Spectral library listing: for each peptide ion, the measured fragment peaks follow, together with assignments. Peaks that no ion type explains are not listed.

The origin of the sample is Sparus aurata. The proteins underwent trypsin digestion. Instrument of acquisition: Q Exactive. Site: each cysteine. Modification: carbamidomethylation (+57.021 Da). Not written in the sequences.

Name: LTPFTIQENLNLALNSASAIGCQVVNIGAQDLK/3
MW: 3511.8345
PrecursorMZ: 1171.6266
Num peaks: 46
242.149 10 internal-IQ
244.092 8 internal-EN
245.128 6 internal-PF
260.195 12 y2
297.155 6 internal-LNS-H2O
315.127 7 internal-AQD
315.164 8 internal-LNS
328.165 14 internal-TPF-H2O
331.142 16 internal-IGC
346.117 9 internal-GCQ
346.175 10 internal-TPF
372.150 14 internal-QEN
375.223 15 y3
388.161 6 internal-CQV
441.246 8 b4-H2O
445.185 10 internal-GCQV
459.260 9 b4
485.235 13 internal-IQEN
485.270 7 y4-H2O
503.280 14 y4
560.303 10 b5
574.317 21 y5
587.317 9 internal-PFTIQ
631.338 90 y6
655.381 15 b6-H2O
673.390 17 b6
744.422 29 y7
783.444 9 b7-H2O
841.434 11 y8-NH3
858.465 52 y8
930.486 8 b8
957.532 50 y9
1056.596 23 y10
1157.623 12 b10
1184.654 14 y11
1271.660 9 b11
1272.660 11 b11 isotope
1344.685 22 y12
1367.712 8 b12-NH3
1384.727 17 b12
1401.710 100 y13
1455.762 8 b13
1514.790 28 y14
1585.836 13 y15
1672.858 25 y16
1944.966 9 y19
Estimated probability: 90%

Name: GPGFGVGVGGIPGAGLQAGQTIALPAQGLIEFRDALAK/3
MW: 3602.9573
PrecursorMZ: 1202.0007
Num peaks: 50
257.124 4 internal-QAG
297.154 7 internal-PAQ
325.185 7 internal-GGIP
331.175 11 a4
359.170 7 b4
396.222 5 internal-PGAGL
402.270 7 y4
416.191 6 b5
487.264 15 a6
497.248 15 b6-H2O
515.261 14 b6
524.280 9 internal-PGAGLQ
544.284 5 a7
554.268 4 b7-H2O
572.280 5 b7
643.356 4 a8
653.338 13 b8-H2O
671.344 16 b8
756.413 6 y14-NH3(2+)
764.927 16 y14(2+)
785.394 6 b10
820.466 7 y7
856.988 7 y16(2+)
870.479 10 a11
880.463 35 b11-H2O
898.473 47 b11
949.511 11 y8
995.520 4 b12
1062.589 7 y9
1123.581 5 b14
1212.672 5 y23(2+)
1232.689 10 y11
1293.689 5 b16
1294.698 6 b16 isotope
1345.236 14 y27-NH3(2+)
1353.745 66 y27(2+)
1360.755 7 y12
1467.304 13 y30(2+)
1511.825 9 y14-NH3
1528.844 100 y14
1536.845 5 y32-NH3(2+)
1545.355 19 y32(2+)
1549.804 6 b19
1641.916 12 y15
1642.924 14 y15 isotope
1712.969 22 y16
1826.042 6 y17
1927.093 7 y18
2076.103 6 b24
2112.159 9 y20
Estimated probability: 90%

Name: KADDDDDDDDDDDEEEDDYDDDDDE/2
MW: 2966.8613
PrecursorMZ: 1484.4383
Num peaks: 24
263.086 39 y2
315.165 28 b3
346.086 95 internal-DDD
360.104 27 y3-H2O
394.124 58 internal-DDY
430.193 40 b4
461.111 100 internal-DDDD
509.148 22 internal-DDYD
545.221 50 b5
608.166 20 y5
660.243 49 b6
723.195 42 y6
775.270 44 b7
868.245 26 y7-H2O
890.295 71 b8
1005.325 33 b9
1120.352 53 b10
1235.373 23 b11
1350.398 35 b12
1465.428 58 b13
1594.473 56 b14
1595.472 62 b14 isotope
1723.523 25 b15
1852.548 50 b16
Estimated probability: 99%